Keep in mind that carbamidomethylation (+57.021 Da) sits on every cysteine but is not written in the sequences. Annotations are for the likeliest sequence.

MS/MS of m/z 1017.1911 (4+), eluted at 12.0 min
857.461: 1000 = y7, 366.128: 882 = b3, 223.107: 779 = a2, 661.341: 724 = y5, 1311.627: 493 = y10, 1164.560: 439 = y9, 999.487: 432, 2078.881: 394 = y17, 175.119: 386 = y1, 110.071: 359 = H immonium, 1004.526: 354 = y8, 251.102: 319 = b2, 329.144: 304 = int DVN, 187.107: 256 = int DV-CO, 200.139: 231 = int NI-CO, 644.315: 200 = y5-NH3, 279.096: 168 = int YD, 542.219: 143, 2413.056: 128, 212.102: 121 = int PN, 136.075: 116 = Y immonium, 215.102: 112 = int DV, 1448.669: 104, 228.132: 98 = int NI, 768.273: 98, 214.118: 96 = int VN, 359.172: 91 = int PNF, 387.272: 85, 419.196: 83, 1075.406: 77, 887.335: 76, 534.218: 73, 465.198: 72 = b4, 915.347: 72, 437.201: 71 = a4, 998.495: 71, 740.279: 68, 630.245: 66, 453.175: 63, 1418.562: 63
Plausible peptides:
#1 SYDVNIQTGSNACNQPTHPNGDCSHFCFPVPNFQR: 0.90
PTMs: only the fixed ones; Chemical formula: C172H249N53O57S3; Calculated monoisotopic mass: 4064.7377 Da; Mass error: -0.6 ppm; Matched intensity: 83%; Backbone bonds with an ion: 10 of 34; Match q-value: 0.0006

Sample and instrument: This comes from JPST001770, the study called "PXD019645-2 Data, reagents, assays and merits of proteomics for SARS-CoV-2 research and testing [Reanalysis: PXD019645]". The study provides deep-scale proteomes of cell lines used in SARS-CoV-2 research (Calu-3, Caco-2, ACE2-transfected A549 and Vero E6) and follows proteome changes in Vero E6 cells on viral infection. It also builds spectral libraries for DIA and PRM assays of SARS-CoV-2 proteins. Protein cleavage by trypsin. Data acquired on Orbitrap Fusion Lumos.